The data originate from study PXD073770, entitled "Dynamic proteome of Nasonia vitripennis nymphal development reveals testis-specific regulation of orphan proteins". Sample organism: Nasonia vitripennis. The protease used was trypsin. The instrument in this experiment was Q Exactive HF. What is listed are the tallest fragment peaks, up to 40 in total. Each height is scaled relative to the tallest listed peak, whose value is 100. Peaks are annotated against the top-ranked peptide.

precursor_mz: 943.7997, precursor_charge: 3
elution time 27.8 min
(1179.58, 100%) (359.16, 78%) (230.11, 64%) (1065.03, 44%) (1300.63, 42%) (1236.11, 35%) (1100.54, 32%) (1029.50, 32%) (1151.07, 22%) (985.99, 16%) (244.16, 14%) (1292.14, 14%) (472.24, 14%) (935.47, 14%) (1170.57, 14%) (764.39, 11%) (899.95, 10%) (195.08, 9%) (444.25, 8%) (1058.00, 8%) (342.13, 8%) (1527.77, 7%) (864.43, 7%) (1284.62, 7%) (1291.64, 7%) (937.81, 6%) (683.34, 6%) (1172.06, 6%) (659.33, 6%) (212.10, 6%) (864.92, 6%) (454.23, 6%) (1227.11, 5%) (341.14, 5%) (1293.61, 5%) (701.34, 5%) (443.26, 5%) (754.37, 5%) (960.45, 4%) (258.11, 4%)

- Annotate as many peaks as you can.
  212.10  b2-H2O
230.11  b2
244.16  y2
258.11  internal QE
341.14  b3-H2O
342.13  b3-NH3
359.16  b3
443.26  y4
444.25  a4
454.23  b4-H2O
472.24  b4
659.33  y6
683.34  b7-H2O
701.34  b7
754.37  b8-H2O
764.39  y14(2+)
864.43  y16(2+)
899.95  y17(2+)
935.47  b19(2+)
937.81  parent-H2O(3+)
960.45  b10
985.99  b20(2+)
1029.50  y20(2+)
1065.03  y21(2+)
1100.54  y22(2+)
1151.07  y23(2+)
1170.57  y24-H2O(2+)
1179.58  y24(2+)
1227.11  y25-H2O(2+)
1236.11  y25(2+)
1284.62  b14-H2O
1291.64  y26-H2O(2+)
1292.14  y26-NH3(2+)
1293.61  b26(2+)
1300.63  y26(2+)
1527.77  y14

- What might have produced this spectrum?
  TQEIGTAASTAAAEPAKRDTAESEAQPK [0.99]

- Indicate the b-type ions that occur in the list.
  b2, b3, b4, b7, b10, b19, b20 and b26.